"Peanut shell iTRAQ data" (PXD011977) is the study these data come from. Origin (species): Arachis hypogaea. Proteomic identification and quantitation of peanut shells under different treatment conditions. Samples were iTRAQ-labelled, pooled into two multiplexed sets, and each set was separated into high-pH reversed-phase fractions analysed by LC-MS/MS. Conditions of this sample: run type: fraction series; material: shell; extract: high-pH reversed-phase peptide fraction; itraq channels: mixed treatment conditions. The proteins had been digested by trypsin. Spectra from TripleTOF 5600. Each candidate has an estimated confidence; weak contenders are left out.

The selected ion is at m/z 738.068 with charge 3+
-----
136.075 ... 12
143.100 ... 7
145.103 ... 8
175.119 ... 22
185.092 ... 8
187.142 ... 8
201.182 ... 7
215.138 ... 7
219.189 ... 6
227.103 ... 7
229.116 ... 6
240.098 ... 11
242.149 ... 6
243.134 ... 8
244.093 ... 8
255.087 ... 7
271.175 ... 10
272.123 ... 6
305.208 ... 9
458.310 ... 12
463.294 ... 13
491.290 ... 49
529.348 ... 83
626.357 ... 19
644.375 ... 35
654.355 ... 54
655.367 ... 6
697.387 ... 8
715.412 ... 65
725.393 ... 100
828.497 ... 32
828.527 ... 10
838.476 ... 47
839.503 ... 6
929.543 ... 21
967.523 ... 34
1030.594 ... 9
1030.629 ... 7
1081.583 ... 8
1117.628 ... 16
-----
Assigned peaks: 136.075: imm Y | 175.119: y1 | 215.138: int TL | 242.149: int AGL | 243.134: int LE | 244.093: int DAG | 271.175: y2-NH3 | 458.310: y4 | 463.294: a1 | 491.290: b1 | 529.348: y5 | 626.357: a2 | 644.375: y6 | 654.355: b2 | 715.412: y7 | 725.393: b3 | 828.497: y8 | 838.476: b4 | 929.543: y9 | 967.523: b5 | 1030.594: y10 | 1117.628: y11
Peptide: (+304.21)-WYALEQSTTLADAGLIR, very strong, 99%
Matched intensity: 83%
Precursor neutral mass: 2211.182 Da
Order taken from the database: G14-I16